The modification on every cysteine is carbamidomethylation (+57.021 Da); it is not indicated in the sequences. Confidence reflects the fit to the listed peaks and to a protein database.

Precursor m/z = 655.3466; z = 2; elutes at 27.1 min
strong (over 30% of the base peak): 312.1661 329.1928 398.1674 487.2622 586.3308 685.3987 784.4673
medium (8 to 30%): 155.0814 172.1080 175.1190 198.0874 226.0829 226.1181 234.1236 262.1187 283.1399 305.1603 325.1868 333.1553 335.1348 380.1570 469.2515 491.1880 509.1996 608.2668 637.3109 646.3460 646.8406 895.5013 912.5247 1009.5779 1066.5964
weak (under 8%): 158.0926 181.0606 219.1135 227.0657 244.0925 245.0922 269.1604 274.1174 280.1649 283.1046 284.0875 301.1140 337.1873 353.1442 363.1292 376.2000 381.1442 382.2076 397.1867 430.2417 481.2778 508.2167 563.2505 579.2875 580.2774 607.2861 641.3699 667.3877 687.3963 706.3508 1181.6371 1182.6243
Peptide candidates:
1) QDGPQVVVGTPGR | high, 99%
Modifications: none; Chemical formula: C55H92N18O19; Monoisotopic mass: 1308.6786 Da; Explained intensity: 75%; Source protein: ATP-dependent RNA helicase eIF4A (MMYC01_208751, A0A175VR56); Taxon: Madurella mycetomatis; Stretches of unproven order: P11-G12
Fragment assignments: 175.1190 = y1; 329.1928 = y3; 430.2417 = y4; 487.2622 = y5; 586.3308 = y6; 685.3987 = y7; 784.4673 = y8; 912.5247 = y9; 1009.5779 = y10; 1066.5964 = y11; 1181.6371 = y12; 244.0925 = b2; 301.1140 = b3; 398.1674 = b4; 158.0926 = y1-NH3; 312.1661 = y3-NH3; 469.2515 = y5-H2O; 667.3877 = y7-H2O; 895.5013 = y9-NH3; 226.0829 = b2-H2O; 227.0657 = b2-NH3; 283.1046 = b3-H2O; 284.0875 = b3-NH3; 380.1570 = b4-H2O; 381.1442 = b4-NH3; 508.2167 = b5-H2O; 509.1996 = b5-NH3; 607.2861 = b6-H2O; 608.2668 = b6-NH3; 706.3508 = b7-H2O; 646.3460 = prec-H2O^2+; 155.0814 = GP internal; 226.1181 = PQ internal; 283.1399 = GPQ internal; 325.1868 = PQV internal; 382.2076 = GPQV internal

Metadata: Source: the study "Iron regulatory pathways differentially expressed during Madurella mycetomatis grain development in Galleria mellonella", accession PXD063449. The origin of the sample is Madurella mycetomatis. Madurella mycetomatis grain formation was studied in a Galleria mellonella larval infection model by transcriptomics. Conditions of this sample: strain: MM55; material: mycelia; treatment: iron limitation; time: 7 days; medium: iron-deplete yeast nitrogen base with glucose and glutamine, pH 6.5; extract: SDS lysate, FASP tryptic digest. The protease here was trypsin. These are HCD spectra acquired on Q Exactive.